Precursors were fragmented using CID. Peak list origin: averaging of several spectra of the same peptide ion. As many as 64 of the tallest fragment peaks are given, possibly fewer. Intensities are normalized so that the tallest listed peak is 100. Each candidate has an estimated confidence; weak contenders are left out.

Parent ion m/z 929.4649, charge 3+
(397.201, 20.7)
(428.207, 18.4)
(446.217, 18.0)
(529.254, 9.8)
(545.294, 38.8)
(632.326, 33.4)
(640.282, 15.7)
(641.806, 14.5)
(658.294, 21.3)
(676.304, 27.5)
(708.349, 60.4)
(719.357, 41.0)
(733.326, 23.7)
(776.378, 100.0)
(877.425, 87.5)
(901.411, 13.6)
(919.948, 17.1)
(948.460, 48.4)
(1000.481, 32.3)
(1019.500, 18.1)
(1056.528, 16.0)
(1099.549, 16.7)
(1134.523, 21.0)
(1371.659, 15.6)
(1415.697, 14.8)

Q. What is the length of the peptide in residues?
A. Residue count: 30.

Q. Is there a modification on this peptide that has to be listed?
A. No, none to report.

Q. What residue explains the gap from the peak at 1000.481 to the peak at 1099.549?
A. Here the gap is 99.068, a match for valine (V) with its residue mass of 99.068.

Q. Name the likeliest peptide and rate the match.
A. ASSTVTEGPAVVNSAPIADAATGSSPATTR, secure, 99%

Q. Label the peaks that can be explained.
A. 545.29 -> y5+ | 632.33 -> y6+ | 719.36 -> y7+ | 776.38 -> y8+ | 877.43 -> y9+ | 948.46 -> y10+ | 1019.50 -> y11+ | 1134.52 -> y12+ | 1415.70 -> y15+ | 708.35 -> y15++ | 446.22 -> b5+ | 676.30 -> b7+ | 733.33 -> b8+ | 901.41 -> b10+ | 1000.48 -> b11+ | 1099.55 -> b12+ | 1371.66 -> b15+ | 428.21 -> b5-H2O+ | 529.25 -> b6-H2O+ | 658.29 -> b7-H2O+ | 397.20 -> internal PIAD

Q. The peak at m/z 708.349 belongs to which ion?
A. The peak at m/z 708.349 is assigned to y15++, which represents the last 15 residues (PIADAATGSSPATTR), charge 2+.